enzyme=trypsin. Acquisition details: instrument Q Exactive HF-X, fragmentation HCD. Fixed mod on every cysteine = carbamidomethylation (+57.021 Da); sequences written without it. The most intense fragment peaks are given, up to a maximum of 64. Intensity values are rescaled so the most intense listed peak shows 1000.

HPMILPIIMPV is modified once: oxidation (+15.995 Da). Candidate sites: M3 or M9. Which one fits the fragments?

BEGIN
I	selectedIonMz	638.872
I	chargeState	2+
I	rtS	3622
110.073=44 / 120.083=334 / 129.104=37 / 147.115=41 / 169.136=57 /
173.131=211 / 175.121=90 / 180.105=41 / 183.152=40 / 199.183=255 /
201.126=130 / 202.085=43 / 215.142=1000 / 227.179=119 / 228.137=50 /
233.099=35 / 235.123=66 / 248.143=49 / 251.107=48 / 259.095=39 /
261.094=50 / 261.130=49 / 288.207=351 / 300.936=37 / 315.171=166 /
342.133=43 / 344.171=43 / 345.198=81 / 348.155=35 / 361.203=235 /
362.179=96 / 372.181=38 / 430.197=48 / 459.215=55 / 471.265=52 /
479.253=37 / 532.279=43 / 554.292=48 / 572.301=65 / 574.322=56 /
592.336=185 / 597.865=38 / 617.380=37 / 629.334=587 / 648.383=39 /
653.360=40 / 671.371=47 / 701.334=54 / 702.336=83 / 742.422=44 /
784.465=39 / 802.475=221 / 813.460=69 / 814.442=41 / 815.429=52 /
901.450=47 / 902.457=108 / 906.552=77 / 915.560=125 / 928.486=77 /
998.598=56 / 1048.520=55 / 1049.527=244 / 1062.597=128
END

HPMILPIIM[+15.9949]PV, with M9 as the site. The fragment evidence, b5 at 592.336, b7 at 802.475 and b8 at 915.560, agrees with M9 but not with M3.

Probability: 99%
Peak annotations: 110.07 imm(H), 215.14 y2, 235.12 b2, 344.17 y3-H2O, 345.20 b6^2, 348.16 b3-H2O, 362.18 y3, 479.25 b4, 574.32 b5-H2O, 592.34 b5, 784.47 b7-H2O, 802.48 b7, 915.56 b8, 998.60 b9-CH4SO, 1062.60 b9